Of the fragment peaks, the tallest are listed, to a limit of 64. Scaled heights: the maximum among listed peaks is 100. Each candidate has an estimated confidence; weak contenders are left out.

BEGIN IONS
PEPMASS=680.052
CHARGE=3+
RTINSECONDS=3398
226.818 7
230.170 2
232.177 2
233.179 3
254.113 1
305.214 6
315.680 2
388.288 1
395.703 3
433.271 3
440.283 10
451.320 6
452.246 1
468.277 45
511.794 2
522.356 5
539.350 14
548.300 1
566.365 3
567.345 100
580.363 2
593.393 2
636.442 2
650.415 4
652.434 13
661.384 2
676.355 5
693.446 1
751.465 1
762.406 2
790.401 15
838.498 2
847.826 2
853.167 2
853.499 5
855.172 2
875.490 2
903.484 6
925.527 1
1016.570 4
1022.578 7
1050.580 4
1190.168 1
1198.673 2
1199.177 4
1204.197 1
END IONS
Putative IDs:
1. [+304.2071]-GAS[+27.9949]QNIIPSSTGAAK[+304.2071] (confidence 90%)
Elemental formula: C75[13C]14H150N20[15N]4O29; Explained intensity: 24%
Matched peaks:
- 305.214: whole tag
- 433.271: b2
- 451.320: y1
- 511.794: y8++
- 522.356: y2
- 548.300: b3
- 593.393: y3
- 650.415: y4
- 676.355: b4
- 751.465: y5
- 762.406: a5
- 790.401: b5
- 838.498: y6
- 875.490: a6
- 903.484: b6
- 925.527: y7
- 1016.570: b7
- 1022.578: y8

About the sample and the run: Protease: trypsin. The instrument in this experiment was Orbitrap Fusion Lumos.